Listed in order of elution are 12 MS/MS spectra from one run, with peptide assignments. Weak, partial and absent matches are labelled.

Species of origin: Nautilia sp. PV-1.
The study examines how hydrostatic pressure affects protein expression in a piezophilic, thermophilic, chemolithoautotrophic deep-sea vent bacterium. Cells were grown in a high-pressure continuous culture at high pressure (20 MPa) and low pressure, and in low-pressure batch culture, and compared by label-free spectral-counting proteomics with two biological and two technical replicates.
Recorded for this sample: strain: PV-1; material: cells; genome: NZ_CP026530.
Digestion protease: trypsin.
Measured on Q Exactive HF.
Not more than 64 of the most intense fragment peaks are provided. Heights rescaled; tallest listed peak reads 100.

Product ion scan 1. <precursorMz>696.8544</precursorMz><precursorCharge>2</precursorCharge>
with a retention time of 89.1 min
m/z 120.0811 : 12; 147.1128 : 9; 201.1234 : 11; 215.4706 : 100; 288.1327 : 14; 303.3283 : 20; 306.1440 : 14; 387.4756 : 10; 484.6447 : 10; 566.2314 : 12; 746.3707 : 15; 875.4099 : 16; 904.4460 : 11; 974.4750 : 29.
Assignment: FGTLVEAADN(+0.98)VQK [0.75]; alternatively FGTLVEAADNVQ(+0.98)K [0.20]
Labelled peaks (top candidate): 120.0811 -> F immonium; 147.1128 -> y1; 288.1327 -> b3-H2O; 306.1440 -> b3; 746.3707 -> y7; 875.4099 -> y8; 904.4460 -> b9; 974.4750 -> y9

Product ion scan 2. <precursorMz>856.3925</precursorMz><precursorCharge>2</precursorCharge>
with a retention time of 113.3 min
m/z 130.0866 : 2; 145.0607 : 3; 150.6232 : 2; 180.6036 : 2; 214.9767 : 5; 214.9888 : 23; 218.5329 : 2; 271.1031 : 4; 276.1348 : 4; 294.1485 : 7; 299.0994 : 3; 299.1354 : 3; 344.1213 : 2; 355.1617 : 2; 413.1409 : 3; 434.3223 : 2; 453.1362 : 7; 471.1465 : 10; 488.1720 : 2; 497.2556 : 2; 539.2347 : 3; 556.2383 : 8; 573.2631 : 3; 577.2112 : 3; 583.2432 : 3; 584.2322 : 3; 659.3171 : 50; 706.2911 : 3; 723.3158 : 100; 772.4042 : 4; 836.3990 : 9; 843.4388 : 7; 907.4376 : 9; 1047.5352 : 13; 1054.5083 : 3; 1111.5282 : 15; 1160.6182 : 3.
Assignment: SGGNN(+0.98)GIGFAIPSNMM(+15.99)K [0.45]; alternatively SGGN(+0.98)NGIGFAIPSNMM(+15.99)K [0.45]
Labelled peaks (top candidate): 130.0866 -> y1-NH3; 145.0607 -> b2; 276.1348 -> internal GFA; 294.1485 -> y2; 299.0994 -> b4-NH3; 299.1354 -> internal PSN; 344.1213 -> internal GGNN(+0.98); 413.1409 -> b5-H2O; 471.1465 -> b6-NH3; 488.1720 -> b6; 539.2347 -> y4; 577.2112 -> internal PSNMM(+15.99); 583.2432 -> b7-H2O; 584.2322 -> b7-NH3; 659.3171 -> y6-CH4SO; 706.2911 -> y6-NH3; 723.3158 -> y6; 772.4042 -> y7-CH4SO; 836.3990 -> y7; 843.4388 -> y8-CH4SO; 907.4376 -> y8; 1047.5352 -> y10-CH4SO; 1054.5083 -> y9; 1111.5282 -> y10; 1160.6182 -> y11-CH4SO

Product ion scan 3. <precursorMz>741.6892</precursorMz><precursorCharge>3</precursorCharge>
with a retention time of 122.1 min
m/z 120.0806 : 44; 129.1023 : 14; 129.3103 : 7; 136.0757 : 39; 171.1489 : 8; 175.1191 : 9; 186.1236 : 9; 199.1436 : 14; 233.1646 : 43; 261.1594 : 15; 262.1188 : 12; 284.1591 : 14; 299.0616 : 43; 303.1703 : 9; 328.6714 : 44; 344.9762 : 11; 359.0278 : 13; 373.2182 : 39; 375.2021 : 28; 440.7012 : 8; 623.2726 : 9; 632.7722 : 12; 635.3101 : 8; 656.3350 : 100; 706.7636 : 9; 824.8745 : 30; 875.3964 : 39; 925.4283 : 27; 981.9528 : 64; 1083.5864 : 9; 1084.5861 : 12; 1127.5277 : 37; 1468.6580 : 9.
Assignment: IFNVTGDVIDGGEEVPADTPR with a sodium ion in place of a proton (+21.982 Da) (unlocalised) [0.90]
Labelled peaks: 120.0806 -> F immonium; 175.1191 -> y1; 233.1646 -> a2; 261.1594 -> b2; 262.1188 -> internal FN; 328.6714 -> y6(2+); 373.2182 -> y3; 375.2021 -> b3; 632.7722 -> y12(2+); 656.3350 -> y6; 824.8745 -> y16(2+); 875.3964 -> y17(2+); 981.9528 -> y19(2+); 1127.5277 -> y11; 1468.6580 -> b14

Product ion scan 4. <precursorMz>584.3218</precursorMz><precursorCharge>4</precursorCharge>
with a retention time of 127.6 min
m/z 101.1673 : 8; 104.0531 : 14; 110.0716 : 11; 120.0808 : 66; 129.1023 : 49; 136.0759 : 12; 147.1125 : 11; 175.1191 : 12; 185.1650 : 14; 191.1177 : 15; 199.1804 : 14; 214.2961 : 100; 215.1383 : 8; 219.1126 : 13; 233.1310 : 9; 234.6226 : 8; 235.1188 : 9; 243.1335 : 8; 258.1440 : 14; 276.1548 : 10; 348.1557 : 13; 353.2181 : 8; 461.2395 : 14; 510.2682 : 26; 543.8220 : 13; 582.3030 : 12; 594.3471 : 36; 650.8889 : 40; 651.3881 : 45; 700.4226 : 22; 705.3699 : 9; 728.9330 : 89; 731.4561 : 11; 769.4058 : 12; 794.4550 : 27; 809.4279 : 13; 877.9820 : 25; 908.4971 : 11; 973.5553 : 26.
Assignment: no peptide assigned

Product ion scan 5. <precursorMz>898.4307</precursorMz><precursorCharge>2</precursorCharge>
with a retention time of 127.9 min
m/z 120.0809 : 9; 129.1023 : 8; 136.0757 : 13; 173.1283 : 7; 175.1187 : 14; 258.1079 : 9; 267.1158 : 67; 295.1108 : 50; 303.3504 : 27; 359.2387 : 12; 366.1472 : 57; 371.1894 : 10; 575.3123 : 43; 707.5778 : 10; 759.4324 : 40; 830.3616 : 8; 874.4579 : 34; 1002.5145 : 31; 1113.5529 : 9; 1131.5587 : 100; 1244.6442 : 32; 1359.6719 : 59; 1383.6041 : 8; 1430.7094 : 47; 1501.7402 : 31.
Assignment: MYAADIEQDAISE(+14.02)AVR [0.60]; alternatively another sequence or form [0.40]
Labelled peaks: 136.0757 -> Y immonium; 175.1187 -> y1; 258.1079 -> internal EQ; 267.1158 -> a2; 295.1108 -> b2; 366.1472 -> b3; 371.1894 -> internal IEQ; 575.3123 -> y5; 759.4324 -> y7; 874.4579 -> y8; 1002.5145 -> y9; 1113.5529 -> y10-H2O; 1131.5587 -> y10; 1244.6442 -> y11; 1359.6719 -> y12; 1430.7094 -> y13; 1501.7402 -> y14

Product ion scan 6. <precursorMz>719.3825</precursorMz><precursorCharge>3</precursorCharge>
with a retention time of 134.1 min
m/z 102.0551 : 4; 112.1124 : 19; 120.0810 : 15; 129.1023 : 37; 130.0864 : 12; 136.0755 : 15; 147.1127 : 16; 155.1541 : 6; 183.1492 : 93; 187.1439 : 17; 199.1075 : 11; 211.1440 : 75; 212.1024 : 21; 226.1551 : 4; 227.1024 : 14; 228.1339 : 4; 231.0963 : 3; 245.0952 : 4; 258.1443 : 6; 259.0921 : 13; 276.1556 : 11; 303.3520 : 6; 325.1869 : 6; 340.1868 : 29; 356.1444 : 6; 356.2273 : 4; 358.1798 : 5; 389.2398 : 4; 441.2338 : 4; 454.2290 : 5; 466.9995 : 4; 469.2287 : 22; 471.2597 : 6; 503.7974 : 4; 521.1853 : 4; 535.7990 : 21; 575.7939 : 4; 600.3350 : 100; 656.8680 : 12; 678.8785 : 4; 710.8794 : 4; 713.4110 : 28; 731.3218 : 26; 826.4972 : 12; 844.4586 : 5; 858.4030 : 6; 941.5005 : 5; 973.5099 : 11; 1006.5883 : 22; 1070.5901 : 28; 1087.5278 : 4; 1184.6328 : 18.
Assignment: (+26.02)-LAEEFDIKNPM(+15.99)LIPNIEK [0.90]
Mods: an acetaldehyde adduct on the N-terminus and oxidation on M11; Error: +1.0 ppm
Labelled peaks: 102.0551 -> E immonium; 112.1124 -> a1; 120.0810 -> F immonium; 129.1023 -> y1-H2O; 130.0864 -> y1-NH3; 147.1127 -> y1; 183.1492 -> a2; 211.1440 -> b2; 212.1024 -> internal NP; 228.1339 -> internal NI; 231.0963 -> internal EE-CO; 245.0952 -> internal PM(+15.99); 258.1443 -> y2-H2O; 259.0921 -> internal EE; 276.1556 -> y2; 325.1869 -> internal IPN; 340.1868 -> b3; 356.2273 -> internal IKN; 358.1798 -> internal PM(+15.99)L; 389.2398 -> y3; 441.2338 -> a4; 454.2290 -> internal PNIE; 469.2287 -> b4; 471.2597 -> internal PM(+15.99)LI; 503.7974 -> y9-CH4SO(2+); 521.1853 -> internal EEFD; 535.7990 -> y9(2+); 600.3350 -> y5; 656.8680 -> y11(2+); 731.3218 -> b6; 826.4972 -> y7; 844.4586 -> y14(2+); 1006.5883 -> y9-CH4SO; 1070.5901 -> y9; 1184.6328 -> y10

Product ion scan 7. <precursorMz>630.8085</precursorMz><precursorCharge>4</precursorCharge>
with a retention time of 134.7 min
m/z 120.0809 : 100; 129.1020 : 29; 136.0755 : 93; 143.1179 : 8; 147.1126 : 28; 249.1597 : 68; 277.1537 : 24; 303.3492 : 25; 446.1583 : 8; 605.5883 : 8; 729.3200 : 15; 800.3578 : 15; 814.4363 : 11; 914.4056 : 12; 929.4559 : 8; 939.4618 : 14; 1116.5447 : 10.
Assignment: YIAGVFAHADAVAAFTNASMNSYK with an M+1 precursor [0.90]
Mods: none
Labelled peaks: 120.0809 -> F immonium; 129.1020 -> y1-H2O; 136.0755 -> Y immonium; 147.1126 -> y1; 249.1597 -> a2; 277.1537 -> b2; 729.3200 -> y6; 800.3578 -> y7; 914.4056 -> y8; 939.4618 -> b19(2+); 1116.5447 -> b11

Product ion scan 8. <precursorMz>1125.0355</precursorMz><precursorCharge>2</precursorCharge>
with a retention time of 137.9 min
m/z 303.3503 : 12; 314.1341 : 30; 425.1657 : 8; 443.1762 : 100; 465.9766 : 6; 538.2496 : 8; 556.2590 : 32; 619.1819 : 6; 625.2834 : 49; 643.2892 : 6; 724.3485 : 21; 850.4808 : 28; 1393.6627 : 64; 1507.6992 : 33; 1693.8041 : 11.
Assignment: (+26.02)-TGEEISVNPSDDEPFAGLAFK [0.40]; alternatively another sequence or form [0.60]
Labelled peaks: 314.1341 -> b3; 425.1657 -> b4-H2O; 443.1762 -> b4; 538.2496 -> b5-H2O; 556.2590 -> b5; 625.2834 -> b6-H2O; 643.2892 -> b6; 724.3485 -> b7-H2O; 850.4808 -> y8; 1393.6627 -> y13; 1507.6992 -> y14; 1693.8041 -> y16

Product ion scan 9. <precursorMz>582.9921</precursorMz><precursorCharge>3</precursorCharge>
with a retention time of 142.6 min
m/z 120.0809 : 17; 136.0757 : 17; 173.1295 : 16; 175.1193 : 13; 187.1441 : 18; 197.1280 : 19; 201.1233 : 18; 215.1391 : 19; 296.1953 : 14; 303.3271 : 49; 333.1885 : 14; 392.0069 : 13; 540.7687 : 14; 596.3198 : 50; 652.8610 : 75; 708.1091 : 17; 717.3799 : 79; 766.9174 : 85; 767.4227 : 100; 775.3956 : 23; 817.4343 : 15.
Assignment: LTVELIAPIALEEGTR plus a sodium ion in place of a proton (+21.982 Da), site not determined [0.40]; alternatively another sequence or form [0.60]
Labelled peaks: 173.1295 -> internal TV-CO; 175.1193 -> y1; 187.1441 -> a2; 197.1280 -> b2-H2O; 201.1233 -> internal TV; 215.1391 -> b2; 296.1953 -> b3-H2O; 333.1885 -> y3; 596.3198 -> y11(2+); 652.8610 -> y12(2+); 717.3799 -> y13(2+); 766.9174 -> y14(2+); 767.4227 -> y14(2+) M+1; 817.4343 -> y15(2+)

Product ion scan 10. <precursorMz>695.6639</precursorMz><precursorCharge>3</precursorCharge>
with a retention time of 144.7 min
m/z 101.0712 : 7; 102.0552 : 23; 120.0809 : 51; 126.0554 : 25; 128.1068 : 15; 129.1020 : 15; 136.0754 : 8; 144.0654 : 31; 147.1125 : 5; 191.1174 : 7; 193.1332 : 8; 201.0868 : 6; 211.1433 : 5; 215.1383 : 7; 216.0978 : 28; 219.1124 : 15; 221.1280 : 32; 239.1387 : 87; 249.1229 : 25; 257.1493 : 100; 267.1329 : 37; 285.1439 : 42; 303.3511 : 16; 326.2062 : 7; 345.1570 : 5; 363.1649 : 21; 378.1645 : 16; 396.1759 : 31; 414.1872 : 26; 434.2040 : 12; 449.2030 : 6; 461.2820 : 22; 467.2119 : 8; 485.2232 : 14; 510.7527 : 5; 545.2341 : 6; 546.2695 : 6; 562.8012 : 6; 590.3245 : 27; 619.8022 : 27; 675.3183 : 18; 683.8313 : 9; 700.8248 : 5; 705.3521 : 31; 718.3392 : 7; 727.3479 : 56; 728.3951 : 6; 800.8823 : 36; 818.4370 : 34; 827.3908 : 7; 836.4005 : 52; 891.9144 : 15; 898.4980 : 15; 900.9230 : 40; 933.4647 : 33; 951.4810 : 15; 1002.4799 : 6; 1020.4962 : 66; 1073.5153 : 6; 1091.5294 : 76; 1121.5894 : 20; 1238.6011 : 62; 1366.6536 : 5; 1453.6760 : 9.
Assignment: (+42.01)-ELEAFSQFASDLDEASRK [0.55]; alternatively another sequence or form [0.45]
Labelled peaks: 101.0712 -> Q immonium; 102.0552 -> E immonium; 120.0809 -> F immonium; 129.1020 -> y1-H2O; 144.0654 -> a1; 147.1125 -> y1; 191.1174 -> internal AF-CO; 201.0868 -> internal EA; 216.0978 -> internal SQ; 219.1124 -> internal AF; 257.1493 -> a2; 267.1329 -> b2-H2O; 285.1439 -> b2; 345.1570 -> internal FSQ-H2O; 363.1649 -> internal FSQ; 396.1759 -> b3-H2O; 414.1872 -> b3; 434.2040 -> internal AFSQ; 461.2820 -> y4; 467.2119 -> b4-H2O; 485.2232 -> b4; 510.7527 -> y9(2+); 546.2695 -> y10(2+); 590.3245 -> y5; 619.8022 -> y11(2+); 675.3183 -> y12-NH3(2+); 683.8313 -> y12(2+); 705.3521 -> y6; 718.3392 -> y13-H2O(2+); 727.3479 -> y13(2+); 800.8823 -> y14(2+); 818.4370 -> y7; 827.3908 -> y15-H2O(2+); 836.4005 -> y15(2+); 891.9144 -> y16-H2O(2+); 900.9230 -> y16(2+); 933.4647 -> y8; 1002.4799 -> y9-H2O; 1020.4962 -> y9; 1073.5153 -> y10-H2O; 1091.5294 -> y10; 1238.6011 -> y11; 1366.6536 -> y12; 1453.6760 -> y13

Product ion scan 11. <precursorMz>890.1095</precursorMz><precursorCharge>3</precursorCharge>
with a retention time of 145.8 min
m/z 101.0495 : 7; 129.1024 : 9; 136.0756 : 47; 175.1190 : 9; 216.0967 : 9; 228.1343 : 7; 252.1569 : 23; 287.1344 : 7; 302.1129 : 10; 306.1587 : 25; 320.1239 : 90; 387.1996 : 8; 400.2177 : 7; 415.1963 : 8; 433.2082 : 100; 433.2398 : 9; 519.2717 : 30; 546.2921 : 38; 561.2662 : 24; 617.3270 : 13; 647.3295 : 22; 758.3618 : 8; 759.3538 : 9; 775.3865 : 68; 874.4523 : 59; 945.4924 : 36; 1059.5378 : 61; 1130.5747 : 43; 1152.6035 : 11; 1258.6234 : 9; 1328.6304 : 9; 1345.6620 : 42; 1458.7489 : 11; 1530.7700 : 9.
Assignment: (+42.01)-YNLLAQSGSYALSQANAVQQNVMR [0.90]
Mods: acetylation on the N-terminus; Error: -0.3 ppm
Labelled peaks: 136.0756 -> Y immonium; 175.1190 -> y1; 216.0967 -> internal QS; 228.1343 -> internal NL; 287.1344 -> internal AQS; 302.1129 -> b2-H2O; 306.1587 -> y2; 320.1239 -> b2; 400.2177 -> internal LAQS; 415.1963 -> b3-H2O; 433.2082 -> b3; 519.2717 -> y4; 546.2921 -> b4; 617.3270 -> b5; 647.3295 -> y5; 758.3618 -> y6-NH3; 775.3865 -> y6; 874.4523 -> y7; 945.4924 -> y8; 1059.5378 -> y9; 1130.5747 -> y10; 1258.6234 -> y11; 1328.6304 -> y12-NH3; 1345.6620 -> y12; 1458.7489 -> y13

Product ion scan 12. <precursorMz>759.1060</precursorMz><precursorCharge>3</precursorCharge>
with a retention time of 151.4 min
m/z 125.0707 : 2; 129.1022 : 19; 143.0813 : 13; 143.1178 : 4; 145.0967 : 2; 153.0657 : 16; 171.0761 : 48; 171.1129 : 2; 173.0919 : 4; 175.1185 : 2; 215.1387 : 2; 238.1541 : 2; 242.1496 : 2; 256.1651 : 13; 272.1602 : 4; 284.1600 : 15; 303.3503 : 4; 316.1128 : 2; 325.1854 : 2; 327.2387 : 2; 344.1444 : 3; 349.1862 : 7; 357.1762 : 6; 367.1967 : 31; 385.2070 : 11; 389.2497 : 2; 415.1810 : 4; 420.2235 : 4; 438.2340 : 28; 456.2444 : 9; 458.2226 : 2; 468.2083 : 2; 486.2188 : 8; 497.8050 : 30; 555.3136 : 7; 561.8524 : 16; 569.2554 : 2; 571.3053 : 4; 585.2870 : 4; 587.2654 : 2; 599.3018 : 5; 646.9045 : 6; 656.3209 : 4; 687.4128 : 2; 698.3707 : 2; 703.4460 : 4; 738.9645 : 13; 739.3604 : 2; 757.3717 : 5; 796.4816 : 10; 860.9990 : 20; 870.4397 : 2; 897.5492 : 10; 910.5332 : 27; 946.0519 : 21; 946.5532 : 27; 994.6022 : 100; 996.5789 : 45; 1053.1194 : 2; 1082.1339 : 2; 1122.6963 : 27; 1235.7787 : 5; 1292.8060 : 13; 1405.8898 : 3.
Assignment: (+42.01)-AGITAVEDALGIKPPLNALLTR [0.85]; alternatively another sequence or form [0.15]
Mods: acetylation on the N-terminus; Error: +0.6 ppm
Labelled peaks: 143.0813 -> a2; 143.1178 -> internal GI-CO; 145.0967 -> internal TA-CO; 153.0657 -> b2-H2O; 171.0761 -> b2; 171.1129 -> internal GI; 173.0919 -> internal TA; 175.1185 -> y1; 215.1387 -> internal IT; 242.1496 -> internal ALG; 256.1651 -> a3; 272.1602 -> internal GIT; 284.1600 -> b3; 316.1128 -> internal EDA; 325.1854 -> internal PLN; 344.1444 -> internal VED; 357.1762 -> internal DALG; 367.1967 -> b4-H2O; 385.2070 -> b4; 389.2497 -> y3; 415.1810 -> internal AVED; 438.2340 -> b5-H2O; 456.2444 -> b5; 497.8050 -> y9(2+); 555.3136 -> b6; 561.8524 -> y10(2+); 646.9045 -> y12(2+); 687.4128 -> y6; 703.4460 -> y13(2+); 738.9645 -> y14(2+); 796.4816 -> y15(2+); 860.9990 -> y16(2+); 897.5492 -> y8; 910.5332 -> y17(2+); 946.0519 -> y18(2+); 946.5532 -> y18(2+) M+1; 994.6022 -> y9; 996.5789 -> y19(2+); 1053.1194 -> y20(2+); 1122.6963 -> y10; 1235.7787 -> y11; 1292.8060 -> y12; 1405.8898 -> y13